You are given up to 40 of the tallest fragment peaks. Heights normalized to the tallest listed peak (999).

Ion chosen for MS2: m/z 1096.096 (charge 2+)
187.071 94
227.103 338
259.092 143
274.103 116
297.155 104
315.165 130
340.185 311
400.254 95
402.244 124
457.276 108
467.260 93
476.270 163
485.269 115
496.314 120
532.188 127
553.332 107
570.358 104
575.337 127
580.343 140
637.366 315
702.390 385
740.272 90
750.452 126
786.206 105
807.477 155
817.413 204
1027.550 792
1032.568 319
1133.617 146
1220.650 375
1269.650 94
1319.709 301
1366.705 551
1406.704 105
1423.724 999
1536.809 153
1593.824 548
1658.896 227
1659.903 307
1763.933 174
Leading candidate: GLSGIGLGLGPGGQPIDATQLNR [almost certain]
PTMs: none
Molecular formula: C94H159N29O31
Monoisotopic mass: 2190.1757 Da
Cleavages seen: 12 of 22
Observed mass: 2190.177 Da
Peak identities:
187.071 internal-DA
297.155 b4-H2O
315.165 b4
402.244 y3
457.276 a6
467.260 b6-H2O
485.269 b6
580.343 b7-H2O
637.366 b8-H2O
702.390 y6
750.452 b9-H2O
807.477 b10-H2O
817.413 y7
1027.550 y9
1269.650 y12
1366.705 y13
1406.704 y14-NH3
1423.724 y14
1536.809 y15
1593.824 y16
1763.933 y18
Probable second peptide in the scan: SGEEEPEIVSTPNFVVEVTK/2 at m/z 1095.55, with b3 274.103, y4 476.270, b5 532.188, y5 575.337, y9 1032.568, y10 1133.617, y11 1220.650, y12 1319.709, y15 1658.896

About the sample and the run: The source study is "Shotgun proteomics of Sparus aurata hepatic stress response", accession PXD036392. Material from Sparus aurata was analysed. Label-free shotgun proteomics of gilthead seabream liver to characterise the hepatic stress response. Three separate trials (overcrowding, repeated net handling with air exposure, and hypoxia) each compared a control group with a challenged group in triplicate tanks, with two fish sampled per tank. Conditions of this sample: material: liver; trial: net handling; time: 45 days. Digest: trypsin. Tandem mass spectra were obtained on Q Exactive.